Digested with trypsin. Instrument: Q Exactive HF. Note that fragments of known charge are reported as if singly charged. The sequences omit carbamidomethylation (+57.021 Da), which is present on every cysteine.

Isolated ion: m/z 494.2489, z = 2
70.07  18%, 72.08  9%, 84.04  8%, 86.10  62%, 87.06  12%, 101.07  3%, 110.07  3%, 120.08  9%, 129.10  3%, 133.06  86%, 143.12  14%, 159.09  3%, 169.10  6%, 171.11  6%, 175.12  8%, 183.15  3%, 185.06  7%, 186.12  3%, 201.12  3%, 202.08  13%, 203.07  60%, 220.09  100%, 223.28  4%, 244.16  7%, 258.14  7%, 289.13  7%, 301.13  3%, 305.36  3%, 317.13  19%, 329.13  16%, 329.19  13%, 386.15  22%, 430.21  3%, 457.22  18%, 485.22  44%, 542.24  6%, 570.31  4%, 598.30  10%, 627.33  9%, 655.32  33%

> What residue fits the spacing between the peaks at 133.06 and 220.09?
Taking the difference yields 87.03, in agreement with serine (S), residue mass 87.03.

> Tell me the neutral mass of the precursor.
986.483 Da = 2 × (m/z − 1.00728).

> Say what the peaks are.
mz,ion
133.06,y1 +N
220.09,y2 +S
169.10,b2 +PA
329.13,b3 +C
386.15,b4 +G
485.22,b5 +V
598.30,b6 +I
655.32,b7 +G
202.08,y2-H2O
203.07,y2-NH3
301.13,a3
457.22,a5
570.31,a6
627.33,a7
143.12,IG-CO internal
171.11,IG internal
201.12,IS internal
258.14,GIS internal
317.13,CGV internal
430.21,CGVI internal
70.07,P immonium
72.08,V immonium
86.10,L/I immonium
87.06,N immonium

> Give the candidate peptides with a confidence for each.
PACGVIGISN (very strong)

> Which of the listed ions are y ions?
y1 and y2.

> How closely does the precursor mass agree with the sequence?
theoretical_mz=494.2500; error=-2.3 ppm.

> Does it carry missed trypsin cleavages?
No.

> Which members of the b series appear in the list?
b2, b3, b4, b5, b6 and b7.